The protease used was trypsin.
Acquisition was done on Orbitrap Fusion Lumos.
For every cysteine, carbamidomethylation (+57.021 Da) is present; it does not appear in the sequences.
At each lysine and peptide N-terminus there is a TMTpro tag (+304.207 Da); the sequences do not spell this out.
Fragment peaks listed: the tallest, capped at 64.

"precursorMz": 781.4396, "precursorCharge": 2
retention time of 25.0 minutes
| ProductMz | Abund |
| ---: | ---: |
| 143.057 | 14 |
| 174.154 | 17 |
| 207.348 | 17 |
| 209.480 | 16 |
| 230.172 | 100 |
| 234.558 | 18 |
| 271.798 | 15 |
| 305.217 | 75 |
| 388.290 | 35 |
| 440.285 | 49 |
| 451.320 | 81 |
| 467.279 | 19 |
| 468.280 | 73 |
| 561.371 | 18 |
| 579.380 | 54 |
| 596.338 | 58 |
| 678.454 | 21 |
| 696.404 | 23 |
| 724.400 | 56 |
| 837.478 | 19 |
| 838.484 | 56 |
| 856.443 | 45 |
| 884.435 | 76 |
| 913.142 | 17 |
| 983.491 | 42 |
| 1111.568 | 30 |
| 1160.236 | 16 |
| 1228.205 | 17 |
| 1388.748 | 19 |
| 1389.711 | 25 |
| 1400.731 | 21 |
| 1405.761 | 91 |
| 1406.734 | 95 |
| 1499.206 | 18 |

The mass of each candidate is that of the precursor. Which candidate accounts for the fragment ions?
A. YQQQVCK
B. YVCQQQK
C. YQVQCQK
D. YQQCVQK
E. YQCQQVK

(D)

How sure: 99%
Peak assignments:
- y1, 451.32
- y2, 579.38
- y3, 678.45
- y4, 838.48
- b1, 468.28
- b2, 596.34
- b3, 724.40
- b4, 884.44
- b5, 983.49
- b6, 1111.57
- y2-H2O, 561.37
- a1, 440.29
- a3, 696.40
- whole tag, 305.22